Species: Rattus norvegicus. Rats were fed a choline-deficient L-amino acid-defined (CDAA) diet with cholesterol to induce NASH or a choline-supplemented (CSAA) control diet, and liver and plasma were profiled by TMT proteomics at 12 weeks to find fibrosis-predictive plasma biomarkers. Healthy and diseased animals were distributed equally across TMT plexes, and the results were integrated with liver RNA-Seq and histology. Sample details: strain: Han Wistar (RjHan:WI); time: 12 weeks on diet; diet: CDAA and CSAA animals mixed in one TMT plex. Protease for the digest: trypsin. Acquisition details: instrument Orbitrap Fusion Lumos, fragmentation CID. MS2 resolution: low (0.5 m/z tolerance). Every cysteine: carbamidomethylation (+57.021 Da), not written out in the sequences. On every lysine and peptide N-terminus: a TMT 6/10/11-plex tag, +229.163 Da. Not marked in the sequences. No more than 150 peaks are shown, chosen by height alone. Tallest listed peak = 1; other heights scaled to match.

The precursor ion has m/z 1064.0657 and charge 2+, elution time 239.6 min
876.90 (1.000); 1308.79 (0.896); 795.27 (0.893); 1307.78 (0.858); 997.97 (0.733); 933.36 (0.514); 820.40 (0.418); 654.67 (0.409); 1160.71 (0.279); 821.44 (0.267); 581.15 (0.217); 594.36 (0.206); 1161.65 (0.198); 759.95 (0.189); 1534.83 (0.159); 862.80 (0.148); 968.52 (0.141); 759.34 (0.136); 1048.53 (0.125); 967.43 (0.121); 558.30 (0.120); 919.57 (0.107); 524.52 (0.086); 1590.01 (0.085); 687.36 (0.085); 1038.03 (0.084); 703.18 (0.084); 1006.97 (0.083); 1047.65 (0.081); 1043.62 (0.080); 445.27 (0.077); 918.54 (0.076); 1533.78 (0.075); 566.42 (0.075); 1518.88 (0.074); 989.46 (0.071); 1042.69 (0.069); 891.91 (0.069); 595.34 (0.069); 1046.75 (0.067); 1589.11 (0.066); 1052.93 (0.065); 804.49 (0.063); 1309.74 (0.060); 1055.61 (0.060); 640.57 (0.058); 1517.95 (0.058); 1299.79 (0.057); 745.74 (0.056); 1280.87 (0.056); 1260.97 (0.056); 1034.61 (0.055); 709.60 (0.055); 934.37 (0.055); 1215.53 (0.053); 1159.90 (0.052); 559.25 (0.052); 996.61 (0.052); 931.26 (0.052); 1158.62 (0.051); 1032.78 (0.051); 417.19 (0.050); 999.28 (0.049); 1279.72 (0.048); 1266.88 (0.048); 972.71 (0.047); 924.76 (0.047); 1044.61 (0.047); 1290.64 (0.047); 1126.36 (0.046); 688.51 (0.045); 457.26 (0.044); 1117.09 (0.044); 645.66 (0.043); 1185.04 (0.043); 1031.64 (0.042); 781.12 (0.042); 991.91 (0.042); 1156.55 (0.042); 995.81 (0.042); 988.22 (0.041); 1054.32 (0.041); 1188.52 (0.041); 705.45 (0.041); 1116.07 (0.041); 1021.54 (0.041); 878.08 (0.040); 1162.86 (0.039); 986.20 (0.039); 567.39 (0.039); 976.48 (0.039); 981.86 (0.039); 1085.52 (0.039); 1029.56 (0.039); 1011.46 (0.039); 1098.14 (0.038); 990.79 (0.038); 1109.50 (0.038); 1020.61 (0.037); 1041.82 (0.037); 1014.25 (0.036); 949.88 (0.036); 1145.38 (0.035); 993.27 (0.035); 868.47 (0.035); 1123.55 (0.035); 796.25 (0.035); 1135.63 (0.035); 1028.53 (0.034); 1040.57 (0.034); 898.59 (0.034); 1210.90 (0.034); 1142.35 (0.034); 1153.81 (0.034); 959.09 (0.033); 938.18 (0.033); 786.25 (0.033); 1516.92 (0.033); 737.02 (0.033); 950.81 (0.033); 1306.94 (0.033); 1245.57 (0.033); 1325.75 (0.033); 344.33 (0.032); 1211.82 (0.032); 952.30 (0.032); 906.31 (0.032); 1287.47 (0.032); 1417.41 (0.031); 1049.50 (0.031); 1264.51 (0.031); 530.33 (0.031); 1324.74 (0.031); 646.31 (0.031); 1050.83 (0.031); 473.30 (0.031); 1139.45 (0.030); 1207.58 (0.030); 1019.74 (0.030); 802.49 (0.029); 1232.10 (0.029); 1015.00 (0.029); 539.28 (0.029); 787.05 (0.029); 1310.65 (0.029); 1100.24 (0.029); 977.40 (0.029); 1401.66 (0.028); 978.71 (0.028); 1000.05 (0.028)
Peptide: NLHPLNELFPLAYIED (confident, 99%)
PTMs: only the fixed ones
Elemental formula: C97[13C]4H152N21[15N]O28
Cleavages seen: 13 of 15
Neutral mass: 2126.117 Da
Specificity: one end was not made by the enzyme
Order not fixed by the main ion series: N1-L2, P4-L5
Ion assignments:
876.90 b13 2+
795.27 b12 2+
1307.78 b9
997.97 b15 2+
933.36 b14 2+
820.40 y7
654.67 b9 2+
1160.71 b8
821.44 y7 M+1
594.36 b3
1161.65 b8 M+1
759.34 b11 2+
967.43 y8
703.18 b10 2+
1047.65 b7
918.54 b6
1533.78 y13
566.42 a3
595.34 b3 M+1
804.49 b5
1517.95 b11
457.26 b2
1029.56 b7-H2O
539.28 y4